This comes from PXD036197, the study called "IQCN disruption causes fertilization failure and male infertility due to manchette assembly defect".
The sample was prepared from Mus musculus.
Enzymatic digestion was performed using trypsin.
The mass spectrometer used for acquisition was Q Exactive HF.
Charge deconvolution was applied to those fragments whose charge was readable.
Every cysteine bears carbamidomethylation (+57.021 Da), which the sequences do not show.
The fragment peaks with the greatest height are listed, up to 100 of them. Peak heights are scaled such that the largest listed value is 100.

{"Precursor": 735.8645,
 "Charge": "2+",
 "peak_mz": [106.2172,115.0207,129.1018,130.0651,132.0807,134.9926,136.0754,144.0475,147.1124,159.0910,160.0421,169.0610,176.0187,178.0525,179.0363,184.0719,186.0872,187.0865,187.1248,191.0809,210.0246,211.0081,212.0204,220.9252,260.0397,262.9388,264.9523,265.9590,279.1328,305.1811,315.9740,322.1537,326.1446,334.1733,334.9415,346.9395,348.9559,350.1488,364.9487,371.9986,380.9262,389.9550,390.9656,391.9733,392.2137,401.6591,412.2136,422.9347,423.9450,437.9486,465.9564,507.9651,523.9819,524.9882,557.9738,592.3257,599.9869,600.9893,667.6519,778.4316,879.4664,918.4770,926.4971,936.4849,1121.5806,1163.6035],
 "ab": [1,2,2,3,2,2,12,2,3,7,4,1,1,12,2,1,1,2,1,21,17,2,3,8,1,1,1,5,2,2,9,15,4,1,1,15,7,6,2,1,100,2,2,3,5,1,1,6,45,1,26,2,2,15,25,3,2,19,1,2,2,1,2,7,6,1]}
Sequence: YWGQGTSVTVSSAK, probable
Mods: none
Monoisotopic mass: 1469.7151 Da
Mass error: -0.4 ppm
Matched intensity: 16%
Bonds covered: 8 of 13
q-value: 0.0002
Neutral mass: 1469.714 Da
Order not fixed by the main ion series: Y1-W2, G3-Q4, S7-V8, T9-V10, S12-A13
Labelled peaks: 322.1537 is a2+, 136.0754 is immonium Y, 159.0910 is immonium W, 936.4849 is y10+, 1121.5806 is y12+, 350.1488 is b2+, 392.2137 is y4+, 592.3257 is y6+, 147.1124 is y1+, 305.1811 is y3+, 778.4316 is y8+, 879.4664 is y9+, 129.1018 is y1-H2O+, 918.4770 is y10-H2O+